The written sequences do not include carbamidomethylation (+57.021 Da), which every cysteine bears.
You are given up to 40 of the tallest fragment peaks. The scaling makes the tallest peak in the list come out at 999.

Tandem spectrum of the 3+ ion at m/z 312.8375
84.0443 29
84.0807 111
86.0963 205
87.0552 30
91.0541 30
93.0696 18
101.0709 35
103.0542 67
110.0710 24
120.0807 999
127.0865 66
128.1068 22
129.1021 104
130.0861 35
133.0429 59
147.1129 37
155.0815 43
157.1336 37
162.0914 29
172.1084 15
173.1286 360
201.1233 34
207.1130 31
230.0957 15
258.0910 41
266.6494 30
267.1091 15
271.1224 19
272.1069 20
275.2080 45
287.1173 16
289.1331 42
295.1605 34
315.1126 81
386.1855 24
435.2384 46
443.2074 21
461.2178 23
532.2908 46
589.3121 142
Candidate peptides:
- FSLGPCKK [0.99]
Chemical formula: C42H69N11O11S; Monoisotopic mass: 935.4899 Da; Intensity explained: 86%; Bonds covered: 5 of 7; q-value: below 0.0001; Protein: U1 snRNP-associated protein Usp106, putative (TGME49_262960, A0A125YN00); Protein positions: 55-62
Marked peaks:
120.0807 immonium F
173.1286 int. SL-CO
86.0963 immonium L/I
589.3121 y(5)
84.0807 immonium K-NH3
129.1021 y(1)-H2O
315.1126 int. GPC
127.0865 int. GP-CO
133.0429 immonium C(cam)
435.2384 y(3)
532.2908 y(4)
275.2080 y(2)
155.0815 int. GP
289.1331 int. CK
258.0910 int. PC
147.1129 y(1)
130.0861 y(1)-NH3
295.1605 y(5)²⁺
201.1233 int. SL
207.1130 a(2)
266.6494 y(4)²⁺
386.1855 int. PCK
443.2074 int. GPCK
230.0957 int. PC-CO

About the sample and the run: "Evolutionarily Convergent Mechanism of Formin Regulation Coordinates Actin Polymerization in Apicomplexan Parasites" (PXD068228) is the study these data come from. Sampled organism(s): Toxoplasma gondii ME49. The study asks how formin 1 (FRM1) in Toxoplasma gondii is positioned at the parasite apex and regulated during the switch from intracellular replication to motility. Proteins bound to beads, likely co-purifying with FRM1, were identified by mass spectrometry; this revealed a complex with a protein methyltransferase. Protease for the digest: trypsin. The experiment used Orbitrap Eclipse as its mass spectrometer.